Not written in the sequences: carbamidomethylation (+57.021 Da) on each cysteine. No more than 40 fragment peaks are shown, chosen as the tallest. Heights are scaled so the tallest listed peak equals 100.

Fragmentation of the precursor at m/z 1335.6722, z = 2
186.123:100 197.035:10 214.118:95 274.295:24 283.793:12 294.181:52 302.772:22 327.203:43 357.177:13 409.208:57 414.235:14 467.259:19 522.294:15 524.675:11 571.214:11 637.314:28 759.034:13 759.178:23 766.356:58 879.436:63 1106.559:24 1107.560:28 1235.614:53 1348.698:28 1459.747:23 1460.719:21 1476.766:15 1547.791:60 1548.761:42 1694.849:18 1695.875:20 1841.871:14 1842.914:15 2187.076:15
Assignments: y2 (294.18); y3 (409.21); y4 (522.29); y5 (637.31); y6 (766.36); y7 (879.44); y9 (1106.56); y10 (1235.61); y11 (1348.70); y12 (1476.77); y13 (1547.79); y14 (1694.85); b2 (214.12); b3 (327.20); b4 (414.24); y12-NH3 (1459.75); b5-H2O (467.26); a2 (186.12); internal-IEN (357.18); y9 isotope (1107.56)
Sequence: NVLSANTEFFAQIENLIEDIDFK
Confidence: very strong, 99%
Next best: none
PTMs: none | Precursor error: +2.8 ppm | Share of listed intensity explained: 76% | Backbone bonds with an ion: 15 of 22 | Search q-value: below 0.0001 | Precursor neutral mass: 2669.330 Da | Residues whose order the peaks leave open: N1-V2, A5-F9, N15-L16, F22-K23

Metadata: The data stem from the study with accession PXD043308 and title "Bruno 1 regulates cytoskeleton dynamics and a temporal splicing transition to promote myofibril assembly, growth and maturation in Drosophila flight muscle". The sample was taken from Drosophila melanogaster. Recorded for this sample: material: flight muscle. Peptides were generated by digestion with trypsin. How were the spectra acquired? On Q Exactive HF, using HCD.